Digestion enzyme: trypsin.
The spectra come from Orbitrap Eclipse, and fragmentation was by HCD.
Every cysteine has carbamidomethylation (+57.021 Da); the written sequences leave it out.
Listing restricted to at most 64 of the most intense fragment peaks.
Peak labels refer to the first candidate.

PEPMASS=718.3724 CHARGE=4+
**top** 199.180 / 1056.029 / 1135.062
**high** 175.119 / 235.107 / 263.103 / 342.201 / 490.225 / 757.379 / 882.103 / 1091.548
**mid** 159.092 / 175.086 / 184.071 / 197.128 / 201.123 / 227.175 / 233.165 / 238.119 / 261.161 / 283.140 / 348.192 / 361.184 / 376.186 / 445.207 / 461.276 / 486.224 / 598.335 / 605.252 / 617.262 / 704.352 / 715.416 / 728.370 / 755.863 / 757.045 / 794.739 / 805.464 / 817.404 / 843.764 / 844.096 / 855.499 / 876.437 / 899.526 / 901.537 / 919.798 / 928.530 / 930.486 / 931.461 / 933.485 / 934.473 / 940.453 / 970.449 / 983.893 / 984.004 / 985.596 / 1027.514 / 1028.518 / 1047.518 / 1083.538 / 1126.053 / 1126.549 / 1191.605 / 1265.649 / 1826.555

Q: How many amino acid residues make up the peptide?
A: Length: 25 residues.

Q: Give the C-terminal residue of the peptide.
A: Arginine, written R.

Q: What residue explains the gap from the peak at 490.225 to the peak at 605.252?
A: The spacing of 115.027 matches aspartate (D), whose residue mass is 115.027.

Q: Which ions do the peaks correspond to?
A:
| m/z | ion |
|---|---|
| 175.12 | y1 |
| 199.18 | a2 |
| 201.12 | int LS |
| 227.18 | b2 |
| 233.17 | int FL-CO |
| 235.11 | int DF-CO |
| 261.16 | int FL |
| 263.10 | int DF |
| 342.20 | b3 |
| 348.19 | int FLS |
| 361.18 | y3 |
| 376.19 | int IDF |
| 490.23 | y4 |
| 605.25 | y5 |
| 704.35 | y18(3+) |
| 755.86 | y12(2+) |
| 757.05 | y20(3+) |
| 757.38 | y20(3+)+i |
| 794.74 | y21(3+) |
| 817.40 | y7 |
| 843.76 | y22(3+) |
| 844.10 | y22(3+)+i |
| 882.10 | y23(3+) |
| 919.80 | y24(3+) |
| 930.49 | y8 |
| 933.49 | y15(2+) |
| 984.00 | y16(2+) |
| 1027.51 | y17(2+) |
| 1047.52 | y18-NH3(2+) |
| 1056.03 | y18(2+) |
| 1091.55 | y19(2+) |
| 1126.05 | y20-H2O(2+) |
| 1126.55 | y20-NH3(2+) |
| 1135.06 | y20(2+) |
| 1191.61 | y21(2+) |

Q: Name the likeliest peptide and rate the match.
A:
1. LIDFLSAGSTNLKRCTYLVLDEADR (confidence 0.99)

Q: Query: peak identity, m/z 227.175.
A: The m/z 227.175 peak is b2, meaning the first 2 residues (LI), charge 1+.